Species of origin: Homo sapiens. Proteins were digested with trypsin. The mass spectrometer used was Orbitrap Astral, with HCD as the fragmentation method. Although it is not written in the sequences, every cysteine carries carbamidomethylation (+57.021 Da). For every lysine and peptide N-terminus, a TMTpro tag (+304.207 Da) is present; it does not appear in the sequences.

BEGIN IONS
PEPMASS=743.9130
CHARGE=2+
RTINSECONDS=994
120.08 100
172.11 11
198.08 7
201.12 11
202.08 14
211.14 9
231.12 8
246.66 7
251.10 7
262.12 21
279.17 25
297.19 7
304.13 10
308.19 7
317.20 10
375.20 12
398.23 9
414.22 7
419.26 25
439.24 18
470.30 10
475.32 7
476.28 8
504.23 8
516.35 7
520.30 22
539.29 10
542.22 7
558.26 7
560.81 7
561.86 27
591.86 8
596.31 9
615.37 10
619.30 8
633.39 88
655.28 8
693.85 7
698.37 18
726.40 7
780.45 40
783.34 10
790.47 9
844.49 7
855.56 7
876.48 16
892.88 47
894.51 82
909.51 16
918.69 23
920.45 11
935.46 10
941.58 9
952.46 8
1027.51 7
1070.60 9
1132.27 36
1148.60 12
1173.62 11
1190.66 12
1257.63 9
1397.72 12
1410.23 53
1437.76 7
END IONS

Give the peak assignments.
y2 +FL (279.17) | b1 +N (419.26) | b2 +T (520.30) | b3 +L (633.39) | b4 +F (780.45) | b5 +N (894.51) | y3-H2O (375.20) | b3-H2O (615.37) | b5-H2O (876.48) | b8-H2O (1190.66) | immonium F (120.08)

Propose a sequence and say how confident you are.
NTLFNLSNFL
Estimated confidence: very strong, 99%

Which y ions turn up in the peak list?
y2.